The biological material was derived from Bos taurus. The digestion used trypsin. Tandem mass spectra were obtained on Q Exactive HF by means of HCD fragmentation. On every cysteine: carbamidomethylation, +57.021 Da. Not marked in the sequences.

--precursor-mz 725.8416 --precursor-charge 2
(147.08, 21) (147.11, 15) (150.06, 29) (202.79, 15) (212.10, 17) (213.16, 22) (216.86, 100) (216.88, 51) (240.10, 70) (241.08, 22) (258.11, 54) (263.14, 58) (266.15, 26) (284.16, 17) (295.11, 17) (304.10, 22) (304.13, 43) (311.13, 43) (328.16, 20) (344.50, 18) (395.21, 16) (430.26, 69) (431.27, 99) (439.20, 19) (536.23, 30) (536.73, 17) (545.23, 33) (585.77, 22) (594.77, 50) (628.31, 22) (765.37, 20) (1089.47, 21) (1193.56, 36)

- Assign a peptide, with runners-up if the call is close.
  EQAQQTHHEVLM
Chance of being right: 99%

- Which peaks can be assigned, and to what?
  150.06 -> y1, 213.16 -> internal-VL, 240.10 -> b2-H2O, 241.08 -> b2-NH3, 258.11 -> b2, 263.14 -> y2, 311.13 -> b3-H2O, 328.16 -> internal-QAQ, 439.20 -> b4-H2O, 536.23 -> b9-H2O(2+), 536.73 -> b9-NH3(2+), 545.23 -> b9(2+), 585.77 -> b10-H2O(2+), 594.77 -> b10(2+), 628.31 -> y5, 765.37 -> y6, 1089.47 -> b9, 1193.56 -> y10